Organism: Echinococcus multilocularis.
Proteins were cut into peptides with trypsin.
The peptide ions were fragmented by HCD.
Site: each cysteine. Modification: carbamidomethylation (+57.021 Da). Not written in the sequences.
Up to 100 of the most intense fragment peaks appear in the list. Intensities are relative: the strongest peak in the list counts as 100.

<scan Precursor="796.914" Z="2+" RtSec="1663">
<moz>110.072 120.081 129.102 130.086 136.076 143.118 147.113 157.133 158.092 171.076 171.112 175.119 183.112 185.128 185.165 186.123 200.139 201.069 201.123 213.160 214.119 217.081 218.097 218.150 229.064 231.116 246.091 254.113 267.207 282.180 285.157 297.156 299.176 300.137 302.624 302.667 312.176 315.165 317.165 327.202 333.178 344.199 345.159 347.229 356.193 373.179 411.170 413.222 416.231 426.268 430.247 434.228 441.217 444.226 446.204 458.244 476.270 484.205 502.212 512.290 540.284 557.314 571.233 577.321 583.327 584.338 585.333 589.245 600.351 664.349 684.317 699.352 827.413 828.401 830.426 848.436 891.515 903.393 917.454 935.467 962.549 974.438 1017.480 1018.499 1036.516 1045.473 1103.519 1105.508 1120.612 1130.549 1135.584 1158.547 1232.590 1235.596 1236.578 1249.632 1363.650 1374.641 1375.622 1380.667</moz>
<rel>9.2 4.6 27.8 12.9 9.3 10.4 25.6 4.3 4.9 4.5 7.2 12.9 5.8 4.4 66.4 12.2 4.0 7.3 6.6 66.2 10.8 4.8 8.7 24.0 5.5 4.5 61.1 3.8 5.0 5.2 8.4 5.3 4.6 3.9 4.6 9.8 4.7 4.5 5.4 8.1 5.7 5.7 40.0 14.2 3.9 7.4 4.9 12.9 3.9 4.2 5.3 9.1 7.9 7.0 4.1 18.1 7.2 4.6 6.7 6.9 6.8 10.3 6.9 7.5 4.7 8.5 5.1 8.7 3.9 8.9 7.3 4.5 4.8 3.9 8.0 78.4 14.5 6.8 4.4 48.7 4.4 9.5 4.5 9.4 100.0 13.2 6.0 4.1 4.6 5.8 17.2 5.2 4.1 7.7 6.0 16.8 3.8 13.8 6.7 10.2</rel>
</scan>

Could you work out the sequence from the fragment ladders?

For precursor m/z 796.914 and charge 2+: neutral mass 1591.813 Da.

For the y series, read from the C-terminus and start from water plus a proton (19.018):
y1 147.113: +128.095 = K
y3 347.229: +200.116 = a gap that could be L/I + S, or T + V
y4 476.270: +129.041 = E
y5 577.321: +101.051 = T
y6 664.349: +87.028 = S
y8 848.436: +184.087 = a gap that could be P + S
y9 935.467: +87.031 = S
y10 1036.516: +101.049 = T
y11 1135.584: +99.068 = V
y12 1249.632: +114.048 = N
y13 1380.667: +131.035 = M
Whole peptide (MH+) minus the last y ion: 212.15 = a gap that could be L/I + V

b ions: N-terminus first, starting mass one proton (1.007):
b2 213.160: +212.153 = a gap that could be L/I + V
b3 344.199: +131.039 = M
b4 458.244: +114.045 = N
b5 557.314: +99.070 = V

What the steps support is [gap 212.153]MNVTS[gap 184.087]STE[gap 200.116]K; they leave the rest open.

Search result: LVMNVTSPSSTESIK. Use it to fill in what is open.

212.153 Da is LV, whose residues add up to 212.152.
184.087 Da is PS, whose residues add up to 184.085.
200.116 Da is SI, whose residues add up to 200.116.
Calculated mass 1591.813 Da; observed 1591.813 Da.

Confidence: 99%
Interpreted peaks:
147.113 y1
347.229 y3
476.270 y4
577.321 y5
664.349 y6
848.436 y8
935.467 y9
1036.516 y10
1135.584 y11
1249.632 y12
1380.667 y13
213.160 b2
344.199 b3
458.244 b4
557.314 b5
129.102 y1-H2O
130.086 y1-NH3
830.426 y8-H2O
917.454 y9-H2O
1018.499 y10-H2O
1232.590 y12-NH3
1363.650 y13-NH3
441.217 b4-NH3
540.284 b5-NH3
185.165 a2
430.247 a4
183.112 internal VT-H2O
186.123 internal NV-CO
201.123 internal VT
214.119 internal NV
217.081 internal ES
218.097 internal MN-CO
231.116 internal VM
246.091 internal MN
297.156 internal NVT-H2O
315.165 internal NVT
345.159 internal VMN
444.226 internal VMNV
446.204 internal MNVT
502.212 internal PSSTE
589.245 internal PSSTES